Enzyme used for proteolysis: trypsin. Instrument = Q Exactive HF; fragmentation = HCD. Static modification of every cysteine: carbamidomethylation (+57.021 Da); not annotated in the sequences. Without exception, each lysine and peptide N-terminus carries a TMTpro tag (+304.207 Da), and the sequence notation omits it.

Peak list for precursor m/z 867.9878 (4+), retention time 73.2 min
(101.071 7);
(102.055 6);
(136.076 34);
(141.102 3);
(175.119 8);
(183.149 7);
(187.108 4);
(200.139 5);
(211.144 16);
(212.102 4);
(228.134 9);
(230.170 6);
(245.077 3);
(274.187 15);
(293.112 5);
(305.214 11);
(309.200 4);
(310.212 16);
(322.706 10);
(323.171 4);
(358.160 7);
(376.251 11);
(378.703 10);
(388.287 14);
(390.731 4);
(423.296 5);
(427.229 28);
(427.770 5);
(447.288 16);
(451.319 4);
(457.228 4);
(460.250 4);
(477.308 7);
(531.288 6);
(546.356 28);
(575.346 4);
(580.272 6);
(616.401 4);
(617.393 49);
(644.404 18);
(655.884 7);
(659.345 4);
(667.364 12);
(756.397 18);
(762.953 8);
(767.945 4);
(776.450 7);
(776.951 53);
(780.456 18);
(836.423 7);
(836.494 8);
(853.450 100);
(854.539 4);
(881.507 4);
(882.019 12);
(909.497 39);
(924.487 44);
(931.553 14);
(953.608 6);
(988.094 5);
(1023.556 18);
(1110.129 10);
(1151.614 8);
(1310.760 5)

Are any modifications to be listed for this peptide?
Modifications to report: none.

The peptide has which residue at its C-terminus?
The residue is arginine (R).

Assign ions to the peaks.
y(1) +R (175.119) | y(2) +V (274.187) | y(4) +GE (460.250) | y(5) +A (531.288) | y(6) +Q (659.345) | y(7) +P (756.397) | y(7)++ (378.703) | y(8) +P (853.450) | y(8)++ (427.229) | y(9) +A (924.487) | y(10) +V (1023.556) | y(11) +Q (1151.614) | b(1) +A (376.251) | b(2) +A (447.288) | b(3) +V (546.356) | b(4) +A (617.393) | b(5) +Y (780.456) | b(6) +E (909.497) | b(9)++ +PNK (776.951) | b(11)++ +PL (882.019) | b(12)++ +V (931.553) | b(13)++ +I (988.094) | b(15)++ +ED (1110.129) | y(8)-NH3 (836.423) | b(9)-H2O++ (767.945) | a(6) (881.507) | PL-CO internal (183.149) | VQ-CO internal (200.139) | PL internal (211.144) | PN internal (212.102) | VQ internal (228.134) | ED internal (245.077) | YE internal (293.112) | PLV internal (310.212) | PPQ internal (323.171) | IED internal (358.160) | PLVI internal (423.296) | VIED internal (457.228) | PPQAGE internal (580.272) | PNK internal (644.404) | PLVIED internal (667.364) | PNKPL internal (854.539) | PNKPLV internal (953.608) | imm(Q) (101.071) | imm(E) (102.055) | imm(Y) (136.076) | whole tag (305.214)

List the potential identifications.
AAVAYEPNKPLVIEDVQVAPPQAGEVR
Estimated probability: 0.99